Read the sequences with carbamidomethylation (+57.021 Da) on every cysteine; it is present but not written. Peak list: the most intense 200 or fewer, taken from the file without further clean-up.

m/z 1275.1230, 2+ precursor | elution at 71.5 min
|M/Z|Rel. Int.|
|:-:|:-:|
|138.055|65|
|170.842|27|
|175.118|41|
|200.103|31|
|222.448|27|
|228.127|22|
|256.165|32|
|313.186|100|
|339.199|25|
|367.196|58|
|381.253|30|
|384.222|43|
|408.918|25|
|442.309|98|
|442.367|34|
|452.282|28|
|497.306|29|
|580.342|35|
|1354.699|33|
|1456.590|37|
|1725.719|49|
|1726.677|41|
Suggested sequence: QALALLTISDNMVTNEETTAEER (90%)
Molecular formula: C105H177N29O42S | Mass error: -0.5 ppm | Bonds covered: 6 of 22 | From protein: Uridine phosphorylase (HMPREF9195_00019, A0AA87NT45) | Measured neutral mass: 2548.231 Da
Annotated peaks:
175.118 → y1
200.103 → b2
256.165 → ALA internal
313.186 → b3
367.196 → b4-NH3
384.222 → b4
497.306 → b5
1725.719 → y15

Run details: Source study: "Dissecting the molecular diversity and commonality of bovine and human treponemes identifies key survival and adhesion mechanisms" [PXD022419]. Recorded for this sample: material: cell pellet. Protein digestion was performed with trypsin. These spectra were measured on Q Exactive.